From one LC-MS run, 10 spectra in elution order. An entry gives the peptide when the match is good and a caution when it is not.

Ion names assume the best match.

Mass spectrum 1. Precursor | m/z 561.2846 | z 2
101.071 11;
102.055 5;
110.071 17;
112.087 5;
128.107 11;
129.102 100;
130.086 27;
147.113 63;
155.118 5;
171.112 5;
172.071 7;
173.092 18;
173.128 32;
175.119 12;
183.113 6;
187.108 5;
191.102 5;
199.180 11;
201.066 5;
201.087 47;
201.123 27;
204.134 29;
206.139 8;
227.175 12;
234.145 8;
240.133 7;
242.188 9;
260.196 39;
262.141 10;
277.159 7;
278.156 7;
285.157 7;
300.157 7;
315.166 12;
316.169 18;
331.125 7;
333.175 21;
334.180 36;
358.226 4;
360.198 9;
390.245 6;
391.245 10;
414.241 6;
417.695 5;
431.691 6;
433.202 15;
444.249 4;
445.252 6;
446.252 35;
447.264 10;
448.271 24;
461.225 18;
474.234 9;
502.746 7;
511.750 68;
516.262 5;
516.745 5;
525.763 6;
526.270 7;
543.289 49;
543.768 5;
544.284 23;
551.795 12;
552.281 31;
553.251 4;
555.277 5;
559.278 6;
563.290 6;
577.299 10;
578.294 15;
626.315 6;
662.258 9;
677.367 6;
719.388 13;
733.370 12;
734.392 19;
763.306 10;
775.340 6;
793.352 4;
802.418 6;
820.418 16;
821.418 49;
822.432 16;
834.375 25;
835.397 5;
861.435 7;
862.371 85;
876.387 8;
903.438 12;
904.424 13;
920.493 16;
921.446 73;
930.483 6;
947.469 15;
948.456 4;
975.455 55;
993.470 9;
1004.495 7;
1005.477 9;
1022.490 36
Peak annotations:
y1 147.113
y2 260.196
y4 563.290
y5 719.388
y5++ 360.198
y7 921.446
y7++ 461.225
y8 1022.490
y8++ 511.750
b2 201.123
b5 559.278
b7 862.371
b7++ 431.691
b8 975.455
y1-H2O 129.102
y1-NH3 130.086
y2-H2O 242.188
y7-H2O 903.438
y7-NH3 904.424
y8-H2O++ 502.746
b2-H2O 183.113
a2 173.128
a7 834.375
parent-H2O++ 552.281
imm(E) 102.055
imm(R-NH3) 112.087
Proposed peptide: VTSDRC[+71.0371]ELK
Estimated confidence: 0.75

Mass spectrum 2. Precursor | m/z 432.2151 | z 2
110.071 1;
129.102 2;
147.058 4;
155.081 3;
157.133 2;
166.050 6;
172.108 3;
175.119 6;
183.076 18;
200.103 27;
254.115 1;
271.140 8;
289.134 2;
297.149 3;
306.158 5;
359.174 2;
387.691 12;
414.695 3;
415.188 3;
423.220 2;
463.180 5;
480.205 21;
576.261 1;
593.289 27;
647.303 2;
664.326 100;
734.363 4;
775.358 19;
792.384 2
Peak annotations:
y1 175.119
y2 306.158
y3 480.205
y4 593.289
y4++ 297.149
y5 664.326
y6 792.384
b2 200.103
b3 271.140
y2-NH3 289.134
y3-NH3 463.180
y4-NH3 576.261
y5-NH3 647.303
y6-NH3 775.358
b2-NH3 183.076
b3-NH3 254.115
a2 172.108
internal ALC[+71.0371] 359.174
Proposed peptide: AQALC[+71.0371]MR
Estimated confidence: 0.90
Matched intensity: 86%
From protein: Ketol-acid reductoisomerase (NADP(+)) (ilvC, B2URB8)

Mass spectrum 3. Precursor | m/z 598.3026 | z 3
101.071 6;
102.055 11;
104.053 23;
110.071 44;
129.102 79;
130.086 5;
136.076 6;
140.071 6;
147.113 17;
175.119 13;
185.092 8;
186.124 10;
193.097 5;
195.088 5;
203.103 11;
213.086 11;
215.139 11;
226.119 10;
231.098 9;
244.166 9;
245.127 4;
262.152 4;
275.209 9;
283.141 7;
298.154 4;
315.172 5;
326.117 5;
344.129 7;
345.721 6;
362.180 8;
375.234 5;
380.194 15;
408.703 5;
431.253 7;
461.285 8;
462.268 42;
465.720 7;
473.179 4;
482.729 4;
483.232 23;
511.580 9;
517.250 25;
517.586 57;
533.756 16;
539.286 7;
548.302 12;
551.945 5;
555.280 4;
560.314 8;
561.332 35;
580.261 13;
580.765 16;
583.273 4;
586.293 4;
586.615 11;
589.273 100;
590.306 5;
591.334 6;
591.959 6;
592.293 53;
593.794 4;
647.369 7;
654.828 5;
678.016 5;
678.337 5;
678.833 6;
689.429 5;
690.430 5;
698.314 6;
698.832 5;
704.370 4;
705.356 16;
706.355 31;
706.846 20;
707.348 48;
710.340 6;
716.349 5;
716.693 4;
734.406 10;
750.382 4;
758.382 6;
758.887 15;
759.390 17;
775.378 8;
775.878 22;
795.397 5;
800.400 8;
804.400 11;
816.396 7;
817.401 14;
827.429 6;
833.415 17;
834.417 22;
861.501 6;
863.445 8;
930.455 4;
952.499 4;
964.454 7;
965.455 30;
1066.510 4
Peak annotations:
y1 175.119
y2 262.152
y3 375.234
y4 462.268
y5 561.332
y6 689.429
y13++ 706.355
b3 380.194
y2-NH3 245.127
b3-H2O 362.180
a1 102.055
a2 215.139
parent-NH3+++ 591.959
imm(H) 110.071
imm(Y) 136.076
parent-NH3+++ M+1 592.293
y6 M+1 690.430
Proposed peptide: ELHGYDSEGNKVSISR picked at isotope +2
Estimated confidence: 0.55
Alternatives: ELHGYDSEGN[+0.9840]KVSISR picked at isotope +1 (0.25)

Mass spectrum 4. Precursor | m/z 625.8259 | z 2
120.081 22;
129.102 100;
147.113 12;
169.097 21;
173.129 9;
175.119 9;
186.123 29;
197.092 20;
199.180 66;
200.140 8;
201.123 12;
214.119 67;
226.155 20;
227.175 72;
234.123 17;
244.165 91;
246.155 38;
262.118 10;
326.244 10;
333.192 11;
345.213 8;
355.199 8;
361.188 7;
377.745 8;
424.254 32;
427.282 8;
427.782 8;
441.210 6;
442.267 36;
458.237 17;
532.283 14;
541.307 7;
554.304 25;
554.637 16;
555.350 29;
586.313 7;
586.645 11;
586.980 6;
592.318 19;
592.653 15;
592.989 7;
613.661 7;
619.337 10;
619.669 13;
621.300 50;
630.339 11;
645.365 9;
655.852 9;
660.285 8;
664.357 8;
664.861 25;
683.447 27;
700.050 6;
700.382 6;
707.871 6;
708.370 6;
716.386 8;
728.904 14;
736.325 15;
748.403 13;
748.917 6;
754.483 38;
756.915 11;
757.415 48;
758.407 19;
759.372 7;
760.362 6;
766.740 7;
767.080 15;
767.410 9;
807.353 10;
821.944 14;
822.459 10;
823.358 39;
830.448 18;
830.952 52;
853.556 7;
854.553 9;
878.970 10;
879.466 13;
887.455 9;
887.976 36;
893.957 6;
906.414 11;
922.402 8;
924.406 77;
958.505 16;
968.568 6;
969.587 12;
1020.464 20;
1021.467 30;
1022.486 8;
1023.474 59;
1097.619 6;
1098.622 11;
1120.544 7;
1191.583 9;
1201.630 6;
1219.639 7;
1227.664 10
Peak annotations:
y1 175.119
y2 246.155
y4 458.237
y5 621.300
y6 736.325
y7 823.358
y8 924.406
y9 1023.474
b2 227.175
b3 326.244
y4-NH3 441.210
a2 199.180
Proposed peptide: LLVTSDYPDAR picked at isotope +1
Estimated confidence: 0.99
Matched intensity: 24%
From protein: Alpha-2-macroglobulin domain protein (Amuc_1565, B2ULJ9)

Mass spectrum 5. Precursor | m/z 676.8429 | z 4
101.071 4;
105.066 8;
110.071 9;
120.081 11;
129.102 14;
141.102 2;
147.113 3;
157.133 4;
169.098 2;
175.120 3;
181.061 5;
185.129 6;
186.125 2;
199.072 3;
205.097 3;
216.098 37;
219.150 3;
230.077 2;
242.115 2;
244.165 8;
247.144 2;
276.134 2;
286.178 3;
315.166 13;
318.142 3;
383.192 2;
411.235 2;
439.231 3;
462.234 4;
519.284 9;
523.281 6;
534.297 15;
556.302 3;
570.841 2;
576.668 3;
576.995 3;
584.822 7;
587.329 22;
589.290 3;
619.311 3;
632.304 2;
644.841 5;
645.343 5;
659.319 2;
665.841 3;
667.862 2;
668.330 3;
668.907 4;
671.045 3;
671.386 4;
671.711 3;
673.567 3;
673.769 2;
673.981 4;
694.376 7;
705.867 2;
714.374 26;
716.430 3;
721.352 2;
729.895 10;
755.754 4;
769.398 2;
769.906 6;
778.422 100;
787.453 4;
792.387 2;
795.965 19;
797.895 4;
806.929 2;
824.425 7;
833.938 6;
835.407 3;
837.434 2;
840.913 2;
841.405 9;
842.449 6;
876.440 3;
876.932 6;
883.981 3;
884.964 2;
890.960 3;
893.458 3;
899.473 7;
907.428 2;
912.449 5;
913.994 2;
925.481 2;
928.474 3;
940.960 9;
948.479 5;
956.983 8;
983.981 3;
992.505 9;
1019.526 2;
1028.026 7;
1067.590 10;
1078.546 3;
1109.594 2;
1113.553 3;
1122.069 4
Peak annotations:
y1 147.113
y9++ 587.329
y10++ 644.841
y11++ 694.376
y12++ 729.895
y13++ 778.422
y13+++ 519.284
y14++ 842.449
y15++ 899.473
y16++ 956.983
y17++ 992.505
y18++ 1028.026
y19++ 1078.546
y20++ 1122.069
b2 216.098
b3 315.166
b4 462.234
b7 721.352
b8 792.387
y1-H2O 129.102
y13-NH3++ 769.906
y14-NH3++ 833.938
y15-NH3++ 890.960
y20-NH3++ 1113.553
b2-NH3 199.072
b6-H2O 632.304
b18-H2O++ 948.479
internal PA-CO 141.102
internal PA 169.098
internal VF-CO 219.150
internal DN 230.077
internal VF 247.144
internal PAVD 383.192
imm(Q) 101.071
imm(F) 120.081
y10++ M+1 645.343
Proposed peptide: SQVFSTAADNQPAVDIRIC[+71.0371]QGERK
Estimated confidence: 0.65

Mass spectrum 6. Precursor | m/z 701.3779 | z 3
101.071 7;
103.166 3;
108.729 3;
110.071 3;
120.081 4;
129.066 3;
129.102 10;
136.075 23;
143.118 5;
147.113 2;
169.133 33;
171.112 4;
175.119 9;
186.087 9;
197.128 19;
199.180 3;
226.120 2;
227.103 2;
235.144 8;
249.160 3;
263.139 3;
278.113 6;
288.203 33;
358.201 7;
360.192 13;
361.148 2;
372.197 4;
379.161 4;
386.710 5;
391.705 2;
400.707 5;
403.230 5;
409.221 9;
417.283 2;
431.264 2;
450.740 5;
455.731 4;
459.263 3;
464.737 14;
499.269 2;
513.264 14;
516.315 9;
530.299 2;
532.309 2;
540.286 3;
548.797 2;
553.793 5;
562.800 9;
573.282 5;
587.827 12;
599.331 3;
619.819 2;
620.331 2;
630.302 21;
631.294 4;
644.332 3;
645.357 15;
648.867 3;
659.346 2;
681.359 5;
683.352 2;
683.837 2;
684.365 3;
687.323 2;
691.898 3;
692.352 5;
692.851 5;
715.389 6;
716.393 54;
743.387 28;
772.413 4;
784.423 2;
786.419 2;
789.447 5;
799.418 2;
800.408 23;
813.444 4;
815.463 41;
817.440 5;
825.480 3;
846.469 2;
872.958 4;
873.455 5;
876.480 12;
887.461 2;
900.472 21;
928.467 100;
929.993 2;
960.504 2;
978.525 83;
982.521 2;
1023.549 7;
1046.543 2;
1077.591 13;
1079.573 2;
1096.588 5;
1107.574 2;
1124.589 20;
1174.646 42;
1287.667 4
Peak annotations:
y1 175.119
y2 288.203
y3 403.230
y4 516.315
y5 645.357
y6 716.393
y7 815.463
y8 978.525
y9 1077.591
y10 1174.646
y10++ 587.827
b4 573.282
b5 630.302
b6 743.387
b6++ 372.197
b7 800.408
b7++ 400.707
b8 928.467
b8++ 464.737
b9++ 513.264
b10 1124.589
b10++ 562.800
b11++ 644.332
y9-H2O++ 530.299
y15-NH3++ 813.444
b7-H2O++ 391.705
b8-H2O++ 455.731
b10-H2O++ 553.793
a6 715.389
a7 772.413
a8 900.472
a10 1096.588
internal LG-CO 143.118
internal PV-CO 169.133
internal LG 171.112
internal GQ 186.087
internal PV 197.128
internal QP 226.120
internal VY-CO 235.144
internal VY 263.139
internal PVY 360.192
internal PVYV 459.263
imm(Q) 101.071
imm(Y) 136.075
Proposed peptide: C[+71.0371]RELGLGQPVYVAELDLR
Estimated confidence: 0.70

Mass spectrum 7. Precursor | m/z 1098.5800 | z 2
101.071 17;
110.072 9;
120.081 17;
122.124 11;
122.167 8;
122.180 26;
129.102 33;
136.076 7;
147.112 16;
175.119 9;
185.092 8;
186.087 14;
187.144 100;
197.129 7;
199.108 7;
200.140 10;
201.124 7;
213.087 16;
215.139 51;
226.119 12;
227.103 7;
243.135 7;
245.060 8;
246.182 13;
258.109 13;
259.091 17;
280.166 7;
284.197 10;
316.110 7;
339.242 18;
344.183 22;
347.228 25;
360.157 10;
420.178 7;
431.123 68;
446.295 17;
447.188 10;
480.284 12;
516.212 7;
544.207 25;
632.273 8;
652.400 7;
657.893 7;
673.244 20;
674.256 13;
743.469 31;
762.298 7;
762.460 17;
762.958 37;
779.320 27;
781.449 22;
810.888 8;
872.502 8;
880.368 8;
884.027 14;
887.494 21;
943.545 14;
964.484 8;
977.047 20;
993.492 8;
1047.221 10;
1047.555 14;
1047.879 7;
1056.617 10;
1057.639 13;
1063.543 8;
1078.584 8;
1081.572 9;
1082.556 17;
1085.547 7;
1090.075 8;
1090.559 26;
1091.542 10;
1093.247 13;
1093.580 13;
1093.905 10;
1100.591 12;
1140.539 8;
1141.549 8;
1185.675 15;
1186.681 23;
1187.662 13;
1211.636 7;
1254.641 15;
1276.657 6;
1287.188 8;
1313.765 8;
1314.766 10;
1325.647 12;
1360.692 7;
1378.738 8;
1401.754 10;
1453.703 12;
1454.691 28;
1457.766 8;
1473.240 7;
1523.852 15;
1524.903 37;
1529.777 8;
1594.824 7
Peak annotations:
y1 147.112
y2 246.182
y3 347.228
y4 446.295
y7 743.469
y8 872.502
y9 943.545
y10 1056.617
y11 1185.675
y12 1313.765
y14++ 762.460
b2 245.060
b4 431.123
b5 544.207
b6 673.244
b10 1140.539
b13 1453.703
y1-H2O 129.102
b15-NH3++ 810.888
a5 516.212
parent-NH3++ 1090.075
internal PLKELA 652.400
b10 M+1 1141.549
y12 M+1 1314.766
Proposed peptide: [+26.0157]-CDADLEPLKELAEPSIVTVK
Estimated confidence: 0.90
Matched intensity: 27%
From protein: 4-hydroxy-3-methylbut-2-en-1-yl diphosphate synthase (flavodoxin) (ispG, B2UKT9)

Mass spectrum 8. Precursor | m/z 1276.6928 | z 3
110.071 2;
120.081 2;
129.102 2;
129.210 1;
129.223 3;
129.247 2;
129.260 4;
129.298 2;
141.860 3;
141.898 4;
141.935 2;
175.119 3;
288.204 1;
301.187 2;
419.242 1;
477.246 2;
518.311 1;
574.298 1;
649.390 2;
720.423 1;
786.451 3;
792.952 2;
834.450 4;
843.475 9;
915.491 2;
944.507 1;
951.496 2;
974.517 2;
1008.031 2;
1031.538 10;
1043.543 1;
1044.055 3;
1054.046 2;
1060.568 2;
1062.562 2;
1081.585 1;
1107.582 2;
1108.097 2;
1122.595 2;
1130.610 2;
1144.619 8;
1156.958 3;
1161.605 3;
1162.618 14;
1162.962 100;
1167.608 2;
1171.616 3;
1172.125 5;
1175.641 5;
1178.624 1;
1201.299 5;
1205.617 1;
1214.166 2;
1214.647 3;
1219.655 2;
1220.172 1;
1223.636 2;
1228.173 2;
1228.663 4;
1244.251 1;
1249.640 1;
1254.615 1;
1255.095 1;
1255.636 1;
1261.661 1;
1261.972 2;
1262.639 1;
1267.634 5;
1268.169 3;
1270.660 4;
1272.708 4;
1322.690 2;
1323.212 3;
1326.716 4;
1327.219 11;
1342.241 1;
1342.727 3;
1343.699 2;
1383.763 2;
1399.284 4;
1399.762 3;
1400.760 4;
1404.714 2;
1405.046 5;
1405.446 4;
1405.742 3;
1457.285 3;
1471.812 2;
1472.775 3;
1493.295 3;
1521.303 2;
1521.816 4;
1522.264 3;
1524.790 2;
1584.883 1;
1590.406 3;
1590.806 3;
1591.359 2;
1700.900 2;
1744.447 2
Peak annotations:
y1 175.119
y3 419.242
y4 518.311
y7 843.475
y8 974.517
y9 1031.538
y10 1144.619
y12 1400.760
y13 1471.812
y14 1584.883
y14++ 792.952
y21++ 1214.166
y23++ 1327.219
y24++ 1383.763
y25++ 1457.285
y26++ 1521.816
y30+++ 1162.962
y31+++ 1201.299
b6 649.390
b7 786.451
b8 915.491
b9 1062.562
b10 1175.641
b11 1272.708
b16++ 944.507
b19++ 1122.595
b21++ 1214.647
b23++ 1342.727
b24++ 1399.284
b26++ 1493.295
b28++ 1591.359
b21-H2O++ 1205.617
parent-H2O+++ 1270.660
internal PLHE 477.246
internal PPLHE 574.298
imm(H) 110.071
imm(F) 120.081
Proposed peptide: LLDPPLHEFLPQ[+0.9840]TKEQQLDLAQKIGMPVEVIMR
Estimated confidence: 0.35
Alternatives: LLDPPLHEFLPQTKEQ[+0.9840]QLDLAQKIGMPVEVIMR (0.20); LLDPPLHEFLPQTKEQQLDLAQKIGMPVEVIMR picked at isotope +1 (0.15); LLDPPLHEFLPQTKEQQ[+0.9840]LDLAQKIGMPVEVIMR (0.10)
From protein: Pyruvate, phosphate dikinase (Amuc_1974, B2UNS1)

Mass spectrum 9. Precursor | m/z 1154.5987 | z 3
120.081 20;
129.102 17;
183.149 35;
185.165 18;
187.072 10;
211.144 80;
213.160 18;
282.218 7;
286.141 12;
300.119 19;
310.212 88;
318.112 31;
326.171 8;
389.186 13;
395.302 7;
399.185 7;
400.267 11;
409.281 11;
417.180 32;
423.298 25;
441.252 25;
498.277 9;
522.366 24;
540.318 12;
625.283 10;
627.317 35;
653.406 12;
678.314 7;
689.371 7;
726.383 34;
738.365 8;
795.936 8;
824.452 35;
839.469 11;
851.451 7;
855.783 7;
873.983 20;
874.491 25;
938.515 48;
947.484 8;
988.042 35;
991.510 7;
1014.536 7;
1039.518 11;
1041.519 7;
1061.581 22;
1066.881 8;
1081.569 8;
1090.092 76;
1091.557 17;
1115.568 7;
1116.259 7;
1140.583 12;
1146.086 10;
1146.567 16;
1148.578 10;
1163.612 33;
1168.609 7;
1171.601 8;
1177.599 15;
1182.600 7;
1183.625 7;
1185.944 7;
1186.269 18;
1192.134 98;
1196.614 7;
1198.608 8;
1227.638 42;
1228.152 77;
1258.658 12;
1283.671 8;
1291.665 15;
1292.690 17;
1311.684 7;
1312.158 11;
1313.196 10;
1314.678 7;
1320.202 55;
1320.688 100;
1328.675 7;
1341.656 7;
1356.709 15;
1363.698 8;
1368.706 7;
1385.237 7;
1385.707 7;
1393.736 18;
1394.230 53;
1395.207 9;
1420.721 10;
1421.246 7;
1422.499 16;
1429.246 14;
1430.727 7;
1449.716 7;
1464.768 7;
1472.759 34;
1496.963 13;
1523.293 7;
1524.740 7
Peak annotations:
y3 400.267
y14++ 795.936
y15++ 824.452
y16++ 873.983
y17++ 938.515
y18++ 988.042
y19++ 1061.581
y20++ 1090.092
y21++ 1163.612
y22++ 1192.134
y23++ 1227.638
y24++ 1291.665
y25++ 1320.202
y26++ 1393.736
y27++ 1429.246
y28++ 1472.759
y11-NH3 1258.658
y20-NH3++ 1081.569
y22-NH3++ 1183.625
y25-NH3++ 1311.684
y27-NH3++ 1420.721
internal EVG 286.141
imm(F) 120.081
y16++ M+1 874.491
y26++ M+1 1394.230
Proposed peptide: EADTVSAFGQAGFGFVEVGTLTPRPQPGNEKPR picked at isotope +2
Estimated confidence: 0.90
Matched intensity: 37%
From protein: Dihydroorotate dehydrogenase (quinone) (pyrD, B2UNA2)

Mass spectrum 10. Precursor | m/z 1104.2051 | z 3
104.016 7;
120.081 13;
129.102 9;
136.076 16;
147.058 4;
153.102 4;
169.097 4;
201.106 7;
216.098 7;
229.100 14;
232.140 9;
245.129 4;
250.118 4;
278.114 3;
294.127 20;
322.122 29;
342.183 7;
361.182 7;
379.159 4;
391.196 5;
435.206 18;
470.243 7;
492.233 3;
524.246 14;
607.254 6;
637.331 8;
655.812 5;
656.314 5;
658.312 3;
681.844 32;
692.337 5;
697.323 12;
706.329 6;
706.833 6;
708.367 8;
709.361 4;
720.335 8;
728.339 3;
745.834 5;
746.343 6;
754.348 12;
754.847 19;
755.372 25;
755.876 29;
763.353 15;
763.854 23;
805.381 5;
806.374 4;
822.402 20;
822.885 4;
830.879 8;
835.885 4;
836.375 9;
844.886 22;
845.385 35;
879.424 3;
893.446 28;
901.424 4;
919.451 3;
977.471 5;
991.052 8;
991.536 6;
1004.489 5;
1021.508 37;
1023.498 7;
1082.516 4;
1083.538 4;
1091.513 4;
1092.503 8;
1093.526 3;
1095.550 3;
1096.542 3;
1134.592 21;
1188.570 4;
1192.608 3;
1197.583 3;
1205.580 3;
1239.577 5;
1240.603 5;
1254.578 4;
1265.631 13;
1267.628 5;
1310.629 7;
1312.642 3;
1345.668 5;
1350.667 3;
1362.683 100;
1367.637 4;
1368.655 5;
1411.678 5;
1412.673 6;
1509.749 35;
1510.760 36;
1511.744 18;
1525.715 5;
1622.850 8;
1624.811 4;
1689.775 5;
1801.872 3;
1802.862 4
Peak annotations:
y2 232.140
y3 361.182
y4 524.246
y5 637.331
y6 708.367
y7 822.402
y8 893.446
y9 1021.508
y10 1134.592
y11 1265.631
y12 1362.683
y12++ 681.844
y13 1509.749
y13++ 755.372
y14 1622.850
b2 322.122
b3 435.206
b4 492.233
b5 607.254
b6 720.335
b8 977.471
b9 1092.503
b10 1239.577
b11++ 655.812
b12++ 706.329
b13 1525.715
b13++ 763.353
b14++ 844.886
b15++ 901.424
b17++ 1023.498
y7-NH3 805.381
y9-NH3 1004.489
y12-NH3 1345.668
b12-H2O++ 697.323
b13-H2O++ 754.348
b13-NH3++ 754.847
b14-H2O++ 835.885
b14-NH3++ 836.375
a1 147.058
a2 294.127
internal PM-CO 201.106
internal TN 216.098
internal PM 229.100
internal FP 245.129
internal NY-CO 250.118
internal NY 278.114
internal PMI 342.183
internal TNY 379.159
internal NYI 391.196
internal PMIQ 470.243
imm(F) 120.081
imm(Y) 136.076
b11++ M+1 656.314
b12++ M+1 706.833
y13++ M+1 755.876
b13++ M+1 763.854
b14++ M+1 845.385
y13 M+1 1510.760
Proposed peptide: C[+71.0371]FIGDLKEDFATNYIFPMIQANALYEGR
Estimated confidence: 0.70

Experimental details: The sample was prepared from Akkermansia muciniphila ATCC BAA-835. The sample: strain: MucT (ATCC BAA-835); material: cells; medium: basal medium; treatment: vehicle control; time: 21 h. Proteolysis: trypsin. Fragment spectra were generated by HCD and measured on Orbitrap Exploris 480.